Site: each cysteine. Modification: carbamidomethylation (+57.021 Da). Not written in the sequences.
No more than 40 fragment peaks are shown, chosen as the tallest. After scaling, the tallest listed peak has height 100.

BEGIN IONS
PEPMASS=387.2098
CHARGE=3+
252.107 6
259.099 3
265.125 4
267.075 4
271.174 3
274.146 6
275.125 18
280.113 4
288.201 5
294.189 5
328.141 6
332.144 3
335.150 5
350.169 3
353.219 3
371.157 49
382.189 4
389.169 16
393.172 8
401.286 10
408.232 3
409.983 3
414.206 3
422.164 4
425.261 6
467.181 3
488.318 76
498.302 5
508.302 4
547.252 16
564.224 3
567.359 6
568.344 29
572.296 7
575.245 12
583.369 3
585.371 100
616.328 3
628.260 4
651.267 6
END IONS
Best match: HHNWPSLLR
Est. probability: 0.99
Other candidates: none in contention
Chemical formula: C53H78N18O12
Mass error: +2.5 ppm
Bonds covered: 6 of 8
Source protein: DNA topoisomerase 2-alpha (Top2a, Q01320)
Protein positions: 557-565
Precursor neutral mass: 1158.608 Da
Termini: one end was not made by the enzyme
Order taken from the database: L8-R9
Assignments:
ion	m/z
y2	288.20
y3	401.29
y4	488.32
y5	585.37
b2	275.13
b3	389.17
b4	575.25
y2-NH3	271.17
y5-H2O	567.36
y5-NH3	568.34
b3-H2O	371.16
b5-NH3^2	328.14
a4	547.25
internal-HN	252.11

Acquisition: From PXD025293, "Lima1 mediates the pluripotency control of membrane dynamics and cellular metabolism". Organism(s): Mus musculus. Experimental condition: treatment: proximity-dependent biotinylation of Lima1 interactors; extract: anti-biotin antibody enrichment of biotinylated peptides. The protein sample was treated with trypsin for digestion. Source instrument: timsTOF Pro. Where isotope peaks gave a fragment's charge, it was converted to its singly charged m/z.